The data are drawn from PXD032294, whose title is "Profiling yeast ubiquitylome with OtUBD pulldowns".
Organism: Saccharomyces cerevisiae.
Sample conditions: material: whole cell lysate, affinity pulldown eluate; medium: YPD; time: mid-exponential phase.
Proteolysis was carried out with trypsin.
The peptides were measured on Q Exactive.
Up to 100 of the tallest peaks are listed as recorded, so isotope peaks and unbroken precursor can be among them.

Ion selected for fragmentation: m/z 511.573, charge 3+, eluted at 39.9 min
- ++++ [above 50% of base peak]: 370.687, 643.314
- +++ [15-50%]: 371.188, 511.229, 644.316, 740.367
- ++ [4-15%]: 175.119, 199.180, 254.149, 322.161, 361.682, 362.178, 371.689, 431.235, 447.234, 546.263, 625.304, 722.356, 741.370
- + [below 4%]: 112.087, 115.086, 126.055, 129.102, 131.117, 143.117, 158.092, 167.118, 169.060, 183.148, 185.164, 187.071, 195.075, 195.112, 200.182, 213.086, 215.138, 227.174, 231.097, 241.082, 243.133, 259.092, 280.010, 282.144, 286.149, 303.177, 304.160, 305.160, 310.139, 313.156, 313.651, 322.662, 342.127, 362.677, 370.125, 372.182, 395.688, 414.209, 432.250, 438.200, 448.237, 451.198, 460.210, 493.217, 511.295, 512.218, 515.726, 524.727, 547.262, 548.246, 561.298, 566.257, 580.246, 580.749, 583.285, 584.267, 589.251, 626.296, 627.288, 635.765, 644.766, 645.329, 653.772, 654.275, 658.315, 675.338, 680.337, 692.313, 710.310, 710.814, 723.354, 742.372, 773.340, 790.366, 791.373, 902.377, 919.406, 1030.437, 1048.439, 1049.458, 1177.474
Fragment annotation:
175.119: y1
199.180: a2
919.406: y7
790.366: y6
644.766: y10-H2O++
675.338: y5
227.174: b2
432.250: y3
1048.439: y8
653.772: y10++
304.160: y2
589.251: y9++
580.749: y9-H2O++ isotope
1177.474: y9
710.310: y11++
580.246: y9-H2O++
654.275: y10++ isotope
710.814: y11++ isotope
460.210: y7++
158.092: y1-NH3
112.087: imm(R-NH3)
1030.437: y8-H2O
515.726: y8-H2O++
658.315: y5-NH3
791.373: y6 isotope
451.198: y7-H2O++
902.377: y7-NH3
561.298: y4
773.340: y6-NH3
286.149: y2-H2O
395.688: y6++
524.727: y8++
200.182: a2 isotope
Possible sequences:
- ILEEEEDNEKER (90%)
Elemental formula: C62H101N17O28
Theoretical neutral mass: 1531.7002 Da
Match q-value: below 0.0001
Protein match: Probable serine/threonine-protein kinase HSL1 (HSL1, P34244)
Residues: 738-749
Observed mass: 1531.697 Da
Order not shown by the fragments: none